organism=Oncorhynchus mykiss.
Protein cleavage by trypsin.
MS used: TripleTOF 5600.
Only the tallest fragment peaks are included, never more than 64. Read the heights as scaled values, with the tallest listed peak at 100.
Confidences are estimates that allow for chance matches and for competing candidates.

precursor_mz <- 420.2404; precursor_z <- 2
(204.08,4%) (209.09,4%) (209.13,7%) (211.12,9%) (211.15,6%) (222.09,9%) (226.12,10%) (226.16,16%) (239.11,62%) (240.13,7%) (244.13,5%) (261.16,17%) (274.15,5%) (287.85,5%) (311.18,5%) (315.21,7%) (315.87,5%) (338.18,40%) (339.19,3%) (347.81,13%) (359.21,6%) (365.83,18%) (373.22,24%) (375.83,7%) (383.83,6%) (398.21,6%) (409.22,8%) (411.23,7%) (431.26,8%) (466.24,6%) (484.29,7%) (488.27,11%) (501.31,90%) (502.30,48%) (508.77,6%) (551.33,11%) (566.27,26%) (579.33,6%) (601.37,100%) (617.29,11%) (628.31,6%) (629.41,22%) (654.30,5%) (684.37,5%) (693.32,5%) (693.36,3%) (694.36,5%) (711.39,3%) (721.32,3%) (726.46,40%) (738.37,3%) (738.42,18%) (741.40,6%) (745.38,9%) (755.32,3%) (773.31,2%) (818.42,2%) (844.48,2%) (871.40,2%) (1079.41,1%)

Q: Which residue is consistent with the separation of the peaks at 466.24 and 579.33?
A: Taking the difference yields 113.09, in agreement with leucine or isoleucine (L/I), residue mass 113.08.

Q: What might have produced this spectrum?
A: THVAGLNK
Certainty: 99%

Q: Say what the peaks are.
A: 211.12 is a2+ | 239.11 is b2+ | 244.13 is y2-NH3+ | 261.16 is y2+ | 338.18 is b3+ | 409.22 is b4+ | 431.26 is y4+ | 466.24 is b5+ | 502.30 is y5+ | 551.33 is a6+ | 579.33 is b6+ | 601.37 is y6+ | 693.36 is b7+ | 738.42 is y7+

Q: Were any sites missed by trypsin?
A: None were missed.

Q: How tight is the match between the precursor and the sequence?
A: The error is +0.2 ppm, given a calculated m/z of 420.2403.

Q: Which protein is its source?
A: Plectin b (A0A8C7UZJ9), residues 1656 to 1663 (shared; other genes: 12).

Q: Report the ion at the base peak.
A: m/z 601.37, ion y6+, the last 6 residues (VAGLNK), charge 1+.